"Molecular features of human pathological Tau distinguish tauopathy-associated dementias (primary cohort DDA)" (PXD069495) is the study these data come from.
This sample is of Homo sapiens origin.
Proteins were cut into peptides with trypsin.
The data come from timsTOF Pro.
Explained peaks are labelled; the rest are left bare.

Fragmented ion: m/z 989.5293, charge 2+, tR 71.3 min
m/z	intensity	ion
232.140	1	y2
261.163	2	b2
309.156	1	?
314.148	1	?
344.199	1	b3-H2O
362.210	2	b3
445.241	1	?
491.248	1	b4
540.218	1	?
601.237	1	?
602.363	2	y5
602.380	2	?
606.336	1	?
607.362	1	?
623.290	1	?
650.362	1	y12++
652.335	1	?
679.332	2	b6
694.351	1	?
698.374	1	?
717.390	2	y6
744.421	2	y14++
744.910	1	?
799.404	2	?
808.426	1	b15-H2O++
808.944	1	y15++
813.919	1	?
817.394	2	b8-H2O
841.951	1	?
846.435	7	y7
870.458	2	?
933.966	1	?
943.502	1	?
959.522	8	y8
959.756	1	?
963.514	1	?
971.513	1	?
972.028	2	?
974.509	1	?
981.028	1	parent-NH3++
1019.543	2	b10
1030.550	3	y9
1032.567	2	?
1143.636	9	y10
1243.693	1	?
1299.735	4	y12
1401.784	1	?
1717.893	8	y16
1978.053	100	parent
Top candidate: LFTESTGVLALEDKELGR 99%
PTMs: none
Formula: C87H144N22O30
Theoretical neutral mass: 1977.0419 Da
Explained intensity: 82%
Backbone bonds with an ion: 11 of 17
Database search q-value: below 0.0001
Order not shown by the fragments: L1-F2, S5-T6, G7-V8, K14-L16, G17-R18